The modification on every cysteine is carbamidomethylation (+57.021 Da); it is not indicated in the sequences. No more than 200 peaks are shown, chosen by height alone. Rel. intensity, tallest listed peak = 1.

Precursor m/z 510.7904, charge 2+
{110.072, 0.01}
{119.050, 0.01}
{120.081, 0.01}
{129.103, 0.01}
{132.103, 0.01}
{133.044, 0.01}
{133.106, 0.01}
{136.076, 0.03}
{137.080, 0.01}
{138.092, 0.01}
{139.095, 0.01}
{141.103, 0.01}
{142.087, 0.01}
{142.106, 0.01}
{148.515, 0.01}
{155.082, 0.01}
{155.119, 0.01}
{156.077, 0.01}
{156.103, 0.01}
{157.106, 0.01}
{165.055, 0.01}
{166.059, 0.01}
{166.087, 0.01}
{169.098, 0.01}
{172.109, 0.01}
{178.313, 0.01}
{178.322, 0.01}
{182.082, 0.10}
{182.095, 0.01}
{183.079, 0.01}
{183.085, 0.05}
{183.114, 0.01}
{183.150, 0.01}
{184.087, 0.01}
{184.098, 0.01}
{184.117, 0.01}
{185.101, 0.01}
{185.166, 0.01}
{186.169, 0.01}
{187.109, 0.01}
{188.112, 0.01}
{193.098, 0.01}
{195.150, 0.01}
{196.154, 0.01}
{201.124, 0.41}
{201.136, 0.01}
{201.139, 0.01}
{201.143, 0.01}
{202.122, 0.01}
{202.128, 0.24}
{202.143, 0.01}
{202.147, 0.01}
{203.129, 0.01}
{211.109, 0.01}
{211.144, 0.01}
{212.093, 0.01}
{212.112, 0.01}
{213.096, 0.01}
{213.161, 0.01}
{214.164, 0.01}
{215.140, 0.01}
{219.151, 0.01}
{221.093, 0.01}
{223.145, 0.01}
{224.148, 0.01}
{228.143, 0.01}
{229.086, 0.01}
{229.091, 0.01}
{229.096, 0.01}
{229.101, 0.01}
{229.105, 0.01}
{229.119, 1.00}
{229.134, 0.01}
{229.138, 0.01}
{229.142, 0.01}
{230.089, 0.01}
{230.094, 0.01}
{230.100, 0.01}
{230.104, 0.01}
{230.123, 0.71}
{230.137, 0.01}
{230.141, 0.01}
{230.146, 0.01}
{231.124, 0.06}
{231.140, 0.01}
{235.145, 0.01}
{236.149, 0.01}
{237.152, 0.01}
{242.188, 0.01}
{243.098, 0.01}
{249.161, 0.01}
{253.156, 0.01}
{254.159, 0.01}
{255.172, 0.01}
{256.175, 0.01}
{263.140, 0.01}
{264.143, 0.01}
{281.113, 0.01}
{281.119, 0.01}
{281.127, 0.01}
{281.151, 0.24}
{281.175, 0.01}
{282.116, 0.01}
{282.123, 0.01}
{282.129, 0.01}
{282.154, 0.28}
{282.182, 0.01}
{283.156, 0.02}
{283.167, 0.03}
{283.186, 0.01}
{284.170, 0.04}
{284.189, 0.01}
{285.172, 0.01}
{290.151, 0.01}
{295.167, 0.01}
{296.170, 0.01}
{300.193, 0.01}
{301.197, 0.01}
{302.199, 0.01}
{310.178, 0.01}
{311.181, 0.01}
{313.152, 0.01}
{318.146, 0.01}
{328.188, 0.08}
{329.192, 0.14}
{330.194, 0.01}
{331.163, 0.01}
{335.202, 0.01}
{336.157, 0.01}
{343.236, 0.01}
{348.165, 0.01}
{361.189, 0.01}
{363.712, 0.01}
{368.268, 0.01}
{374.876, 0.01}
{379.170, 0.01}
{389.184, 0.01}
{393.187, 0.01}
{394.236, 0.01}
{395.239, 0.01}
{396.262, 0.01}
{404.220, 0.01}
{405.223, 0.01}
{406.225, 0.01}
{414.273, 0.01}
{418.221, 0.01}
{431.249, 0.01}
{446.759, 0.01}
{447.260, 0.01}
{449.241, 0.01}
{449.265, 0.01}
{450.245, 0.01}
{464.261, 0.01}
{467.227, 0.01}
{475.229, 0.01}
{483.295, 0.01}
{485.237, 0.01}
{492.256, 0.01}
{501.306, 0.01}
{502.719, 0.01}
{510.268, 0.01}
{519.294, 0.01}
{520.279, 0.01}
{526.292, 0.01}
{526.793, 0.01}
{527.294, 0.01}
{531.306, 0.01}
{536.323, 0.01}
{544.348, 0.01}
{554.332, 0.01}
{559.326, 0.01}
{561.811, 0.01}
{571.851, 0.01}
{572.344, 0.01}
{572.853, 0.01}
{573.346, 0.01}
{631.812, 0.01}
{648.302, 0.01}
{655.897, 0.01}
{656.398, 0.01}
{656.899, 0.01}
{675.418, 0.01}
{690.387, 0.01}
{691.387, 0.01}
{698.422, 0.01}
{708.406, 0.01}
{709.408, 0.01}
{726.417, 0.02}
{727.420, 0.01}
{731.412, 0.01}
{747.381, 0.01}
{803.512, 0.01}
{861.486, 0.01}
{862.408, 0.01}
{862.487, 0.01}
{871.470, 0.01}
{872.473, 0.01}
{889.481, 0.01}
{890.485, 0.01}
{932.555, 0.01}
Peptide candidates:
  KLTASAPGYL, 0.60
  other, 0.40
Annotated peaks:
y1: 132.103
y1 iso1: 133.106
immonium Y: 136.076
immonium Y iso1: 137.080
b2: 242.188
y2: 295.167
y2 iso1: 296.170
b7++: 335.202
b3: 343.236
b8++: 363.712
b4-H2O: 396.262
b4: 414.273
y4: 449.241
y4 iso1: 450.245
b5-H2O: 483.295
b5: 501.306
y5: 520.279
a6: 544.348
b6-H2O: 554.332
b6: 572.344
b6 iso1: 573.346
a8: 698.422
b8-H2O: 708.406
b8-H2O iso1: 709.408
b8: 726.417
b8 iso1: 727.420
a9: 861.486
a9 iso1: 862.487
b9-H2O: 871.470
b9-H2O iso1: 872.473
b9: 889.481
b9 iso1: 890.485

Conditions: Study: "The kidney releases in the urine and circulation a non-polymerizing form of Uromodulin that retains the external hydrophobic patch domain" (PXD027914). Organism: Homo sapiens. Recorded for this sample: method: Orbitrap Fusion Lumos, chymotrypsin digest, EThcD. The proteins had been digested by chymotrypsin. Fragmented by HCD.